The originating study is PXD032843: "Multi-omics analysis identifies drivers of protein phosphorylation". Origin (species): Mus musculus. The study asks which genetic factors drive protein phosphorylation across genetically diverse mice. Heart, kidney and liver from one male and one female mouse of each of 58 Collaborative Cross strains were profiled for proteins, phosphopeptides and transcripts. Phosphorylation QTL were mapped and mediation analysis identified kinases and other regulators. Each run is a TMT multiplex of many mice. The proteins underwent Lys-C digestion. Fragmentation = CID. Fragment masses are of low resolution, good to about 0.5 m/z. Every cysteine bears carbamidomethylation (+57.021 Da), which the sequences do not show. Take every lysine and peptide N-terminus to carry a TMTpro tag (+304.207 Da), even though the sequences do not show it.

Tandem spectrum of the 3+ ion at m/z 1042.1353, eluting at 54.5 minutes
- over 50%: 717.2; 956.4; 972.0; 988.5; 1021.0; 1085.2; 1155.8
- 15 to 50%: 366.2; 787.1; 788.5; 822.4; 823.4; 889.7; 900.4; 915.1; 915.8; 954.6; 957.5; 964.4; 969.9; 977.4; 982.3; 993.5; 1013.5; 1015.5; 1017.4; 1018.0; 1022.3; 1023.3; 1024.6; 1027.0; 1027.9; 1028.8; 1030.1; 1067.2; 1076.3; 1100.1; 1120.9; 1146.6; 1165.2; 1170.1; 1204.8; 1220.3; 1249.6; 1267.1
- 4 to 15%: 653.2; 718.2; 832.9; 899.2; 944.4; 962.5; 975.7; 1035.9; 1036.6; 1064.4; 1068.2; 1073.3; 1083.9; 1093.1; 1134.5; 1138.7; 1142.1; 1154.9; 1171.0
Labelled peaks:
ion	m/z
y9	956.4
b16²⁺	1085.2
b15²⁺	1021.0
b15-H3PO4²⁺	972.0
b19-H3PO4²⁺	1155.8
y6	717.2
b6-H2O	1015.5
b19²⁺	1204.8
y9 iso1	957.5
y18²⁺	982.3
b14²⁺	964.4
b9-H3PO4	1249.6
b12-H3PO4²⁺	787.1
y7	788.5
y16²⁺	889.7
b13²⁺	900.4
b5-H3PO4	822.4
y6 iso1	718.2
Rank 1: SVDS[+79.9663]FLQADGHEEQLQPAAPESTHM[+15.9949]
ID confidence: uncertain, 50%
Not ruled out: S[+79.9663]VDSFLQADGHEEQLQPAAPESTHM[+15.9949] (uncertain, 40%)
Too few site-determining ions to place the modification firmly.
Taxon: Mus musculus; Neutral mass: 3123.384 Da